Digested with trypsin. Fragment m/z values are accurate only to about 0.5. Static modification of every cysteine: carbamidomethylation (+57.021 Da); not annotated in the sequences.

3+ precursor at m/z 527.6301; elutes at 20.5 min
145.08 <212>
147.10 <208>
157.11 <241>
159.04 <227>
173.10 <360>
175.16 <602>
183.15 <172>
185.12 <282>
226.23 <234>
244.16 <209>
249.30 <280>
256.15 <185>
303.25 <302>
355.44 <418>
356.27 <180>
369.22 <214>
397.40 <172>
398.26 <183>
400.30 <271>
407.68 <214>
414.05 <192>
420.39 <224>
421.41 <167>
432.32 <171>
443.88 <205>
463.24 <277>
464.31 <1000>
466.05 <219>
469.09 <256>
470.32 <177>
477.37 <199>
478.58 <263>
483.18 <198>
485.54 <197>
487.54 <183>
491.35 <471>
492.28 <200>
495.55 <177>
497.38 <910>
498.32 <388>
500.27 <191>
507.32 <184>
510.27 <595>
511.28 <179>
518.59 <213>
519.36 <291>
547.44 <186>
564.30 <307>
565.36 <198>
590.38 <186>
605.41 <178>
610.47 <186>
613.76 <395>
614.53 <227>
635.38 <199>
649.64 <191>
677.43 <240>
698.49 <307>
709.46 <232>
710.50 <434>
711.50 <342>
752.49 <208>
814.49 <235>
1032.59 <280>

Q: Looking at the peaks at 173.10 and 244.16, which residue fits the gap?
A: Observed 71.06, residue mass 71.04, matched to alanine (A).

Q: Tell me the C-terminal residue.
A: The residue is arginine (R).

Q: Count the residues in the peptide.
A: 15 residues long.

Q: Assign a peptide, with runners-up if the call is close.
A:
* TAAPKENSATLPPKR: 0.99

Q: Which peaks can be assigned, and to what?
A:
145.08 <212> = a2
147.10 <208> = n/a
157.11 <241> = y1-18
159.04 <227> = n/a
173.10 <360> = b2
175.16 <602> = y1
183.15 <172> = n/a
185.12 <282> = n/a
226.23 <234> = n/a
244.16 <209> = b3
249.30 <280> = y4^2
256.15 <185> = n/a
303.25 <302> = y2
355.44 <418> = n/a
356.27 <180> = n/a
369.22 <214> = n/a
397.40 <172> = n/a
398.26 <183> = n/a
400.30 <271> = y3
407.68 <214> = n/a
414.05 <192> = n/a
420.39 <224> = n/a
421.41 <167> = n/a
432.32 <171> = n/a
443.88 <205> = n/a
463.24 <277> = n/a
464.31 <1000> = n/a
466.05 <219> = n/a
469.09 <256> = n/a
470.32 <177> = n/a
477.37 <199> = b10-18^2
478.58 <263> = n/a
483.18 <198> = n/a
485.54 <197> = n/a
487.54 <183> = n/a
491.35 <471> = n/a
492.28 <200> = n/a
495.55 <177> = n/a
497.38 <910> = y4
498.32 <388> = y4 iso1
500.27 <191> = n/a
507.32 <184> = n/a
510.27 <595> = n/a
511.28 <179> = n/a
518.59 <213> = n/a
519.36 <291> = n/a
547.44 <186> = n/a
564.30 <307> = n/a
565.36 <198> = n/a
590.38 <186> = n/a
605.41 <178> = n/a
610.47 <186> = y5
613.76 <395> = n/a
614.53 <227> = n/a
635.38 <199> = n/a
649.64 <191> = n/a
677.43 <240> = n/a
698.49 <307> = n/a
709.46 <232> = n/a
710.50 <434> = n/a
711.50 <342> = y6
752.49 <208> = n/a
814.49 <235> = n/a
1032.59 <280> = n/a

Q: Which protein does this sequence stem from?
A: Nascent polypeptide-associated complex subunit alpha, muscle-specific form (Naca, P70670), residues 1215 to 1229.

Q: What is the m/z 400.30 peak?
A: The peak at m/z 400.30 comes from y3, that is, the last 3 residues (PKR), charge 1+.

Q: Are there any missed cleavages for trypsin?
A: After K5 and K14; 2 in total.